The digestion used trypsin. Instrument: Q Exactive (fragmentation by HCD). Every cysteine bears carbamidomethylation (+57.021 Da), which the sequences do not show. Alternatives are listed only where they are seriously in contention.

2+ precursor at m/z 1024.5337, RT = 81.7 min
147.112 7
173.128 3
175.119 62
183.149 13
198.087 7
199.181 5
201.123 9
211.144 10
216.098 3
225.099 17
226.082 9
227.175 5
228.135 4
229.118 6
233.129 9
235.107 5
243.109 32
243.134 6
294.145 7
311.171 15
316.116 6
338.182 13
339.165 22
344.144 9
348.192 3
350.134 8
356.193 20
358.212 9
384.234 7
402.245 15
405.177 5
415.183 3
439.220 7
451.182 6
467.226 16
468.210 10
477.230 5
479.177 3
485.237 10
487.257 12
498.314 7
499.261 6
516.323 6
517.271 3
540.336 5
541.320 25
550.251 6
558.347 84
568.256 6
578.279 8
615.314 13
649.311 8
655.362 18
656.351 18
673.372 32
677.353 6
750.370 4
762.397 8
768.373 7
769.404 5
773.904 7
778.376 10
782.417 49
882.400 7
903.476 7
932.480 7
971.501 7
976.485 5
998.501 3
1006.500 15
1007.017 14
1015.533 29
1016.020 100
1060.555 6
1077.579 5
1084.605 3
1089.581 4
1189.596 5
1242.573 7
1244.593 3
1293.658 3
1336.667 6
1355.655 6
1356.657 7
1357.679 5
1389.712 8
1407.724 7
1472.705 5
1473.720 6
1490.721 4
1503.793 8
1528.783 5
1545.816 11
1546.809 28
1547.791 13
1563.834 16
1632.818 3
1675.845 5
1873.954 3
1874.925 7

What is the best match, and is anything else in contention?
QNLEPLFEQYIN(+0.98)NLRR
P(correct): 99%

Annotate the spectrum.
{"175.119": "y1", "183.149": "PL-CO internal", "201.123": "IN(+0.98)-CO internal", "211.144": "PL internal", "225.099": "b2-H2O", "226.082": "b2-NH3", "228.135": "NL internal", "229.118": "IN(+0.98) internal", "243.109": "b2", "243.134": "LE internal", "338.182": "b3-H2O", "339.165": "b3-NH3", "356.193": "b3", "358.212": "PLF internal", "384.234": "NLR internal", "405.177": "FEQ internal", "467.226": "b4-H2O", "468.210": "b4-NH3", "485.237": "b4", "487.257": "EPLF internal", "499.261": "N(+0.98)NLR internal", "540.336": "y4-H2O", "541.320": "y4-NH3", "558.347": "y4", "615.314": "PLFEQ internal", "656.351": "y5-NH3", "673.372": "y5", "677.353": "y10++", "773.904": "y12-NH3++", "778.376": "PLFEQY internal", "782.417": "y12++", "903.476": "y14++", "1015.533": "precursor-H2O++", "1016.020": "precursor-NH3++", "1060.555": "y8-NH3", "1077.579": "y8", "1189.596": "y9-NH3", "1244.593": "b10-H2O", "1336.667": "y10-NH3", "1357.679": "b11-H2O", "1472.705": "b12-H2O", "1473.720": "b12-H2O 13C", "1490.721": "b12", "1545.816": "y12-H2O", "1546.809": "y12-NH3", "1563.834": "y12", "1675.845": "y13-NH3", "1873.954": "b15"}